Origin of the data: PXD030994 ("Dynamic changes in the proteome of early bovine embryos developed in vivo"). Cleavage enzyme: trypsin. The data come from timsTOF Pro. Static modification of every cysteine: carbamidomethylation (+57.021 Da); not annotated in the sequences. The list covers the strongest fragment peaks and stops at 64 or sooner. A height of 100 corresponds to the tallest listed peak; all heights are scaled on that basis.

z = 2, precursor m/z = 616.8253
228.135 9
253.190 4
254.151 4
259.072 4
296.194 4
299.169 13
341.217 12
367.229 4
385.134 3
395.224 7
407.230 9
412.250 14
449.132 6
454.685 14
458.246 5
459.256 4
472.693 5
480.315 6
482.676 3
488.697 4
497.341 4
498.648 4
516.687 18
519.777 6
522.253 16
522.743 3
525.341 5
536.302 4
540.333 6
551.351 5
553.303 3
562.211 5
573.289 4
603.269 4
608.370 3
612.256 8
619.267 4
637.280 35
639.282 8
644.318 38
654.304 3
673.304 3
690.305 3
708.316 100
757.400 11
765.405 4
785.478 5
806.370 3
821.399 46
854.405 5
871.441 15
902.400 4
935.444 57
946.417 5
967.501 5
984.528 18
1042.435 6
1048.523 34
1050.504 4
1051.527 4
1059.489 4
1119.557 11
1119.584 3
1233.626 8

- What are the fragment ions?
  407.23  y_3 +M[Oxidation]LK
522.25  y_4 +D
637.28  y_5 +D
708.32  y_6 +A
821.40  y_7 +I
935.44  y_8 +N
1048.52  y_9 +L
1119.56  y_10 +A
412.25  b_4
525.34  b_5 +I
619.27  y_5-H2O
644.32  y_6-CH4SO
690.31  y_6-H2O
757.40  y_7-CH4SO
871.44  y_8-CH4SO
984.53  y_9-CH4SO
395.22  b_4-NH3
497.34  a_5
299.17  int. ALN
341.22  int. LNI
449.13  int. ADDM[Oxidation]

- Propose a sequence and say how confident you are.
    LALNIADDM[Oxidation]LK	99%

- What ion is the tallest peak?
  m/z 708.316: y_6, the last 6 residues (ADDMLK), charge 1+.

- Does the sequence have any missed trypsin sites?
  No, none.